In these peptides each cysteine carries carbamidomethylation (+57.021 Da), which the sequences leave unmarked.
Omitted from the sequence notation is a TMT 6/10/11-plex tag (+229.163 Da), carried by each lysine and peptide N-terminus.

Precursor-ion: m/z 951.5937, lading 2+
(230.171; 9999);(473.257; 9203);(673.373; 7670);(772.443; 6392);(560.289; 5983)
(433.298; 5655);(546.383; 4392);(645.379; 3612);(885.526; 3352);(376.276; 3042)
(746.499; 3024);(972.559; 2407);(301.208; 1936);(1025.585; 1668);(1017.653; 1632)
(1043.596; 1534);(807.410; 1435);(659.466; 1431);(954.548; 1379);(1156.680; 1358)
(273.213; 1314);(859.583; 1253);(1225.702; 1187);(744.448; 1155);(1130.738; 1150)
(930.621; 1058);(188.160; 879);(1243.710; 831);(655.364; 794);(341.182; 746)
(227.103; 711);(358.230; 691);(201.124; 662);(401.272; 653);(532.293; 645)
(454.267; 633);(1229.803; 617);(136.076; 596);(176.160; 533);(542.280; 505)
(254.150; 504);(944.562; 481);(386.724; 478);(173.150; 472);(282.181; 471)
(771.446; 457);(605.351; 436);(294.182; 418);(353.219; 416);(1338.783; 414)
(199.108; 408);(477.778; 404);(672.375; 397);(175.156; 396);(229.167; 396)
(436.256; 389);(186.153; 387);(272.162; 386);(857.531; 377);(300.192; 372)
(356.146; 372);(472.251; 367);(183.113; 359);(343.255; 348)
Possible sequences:
1) AGDSIVLSAISILGK (firm, 99%)
Modified residues: only the fixed ones; Chemical formula: C80[13C]8H154N18[15N]2O25; Monoisotopic mass: 1901.1603 Da; Precursor error: +6.6 ppm; Share of listed intensity explained: 88%; Bonds covered: 14 of 14; Organism: Mus musculus; Order not fixed by the main ion series: none
Fragment assignments: 183.113 is int(SI-H2O), 201.124 is int(SI), 230.171 is intact tag, 254.150 is int(LSA-H2O), 272.162 is int(LSA), 273.213 is a1, 282.181 is int(SIV-H2O), 300.192 is int(SIV), 301.208 is b1, 358.230 is b2, 376.276 is y1, 433.298 is y2, 473.257 is b3, 532.293 is a4, 542.280 is b4-H2O, 546.383 is y3, 560.289 is b4, 645.379 is a5, 655.364 is b5-H2O, 659.466 is y4, 673.373 is b5, 744.448 is a6, 746.499 is y5, 772.443 is b6, 857.531 is a7, 859.583 is y6, 885.526 is b7, 930.621 is y7, 944.562 is a8, 954.548 is b8-H2O, 972.559 is b8, 1017.653 is y8, 1025.585 is b9-H2O, 1043.596 is b9, 1130.738 is y9, 1156.680 is b10, 1225.702 is b11-H2O, 1229.803 is y10, 1243.710 is b11, 1338.783 is b12-H2O

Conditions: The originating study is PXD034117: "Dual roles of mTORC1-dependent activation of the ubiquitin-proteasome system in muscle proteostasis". The biological source of the sample is Mus musculus. Experimental condition: material: skeletal muscle. The digestion used trypsin. The instrument in this experiment was Q Exactive HF.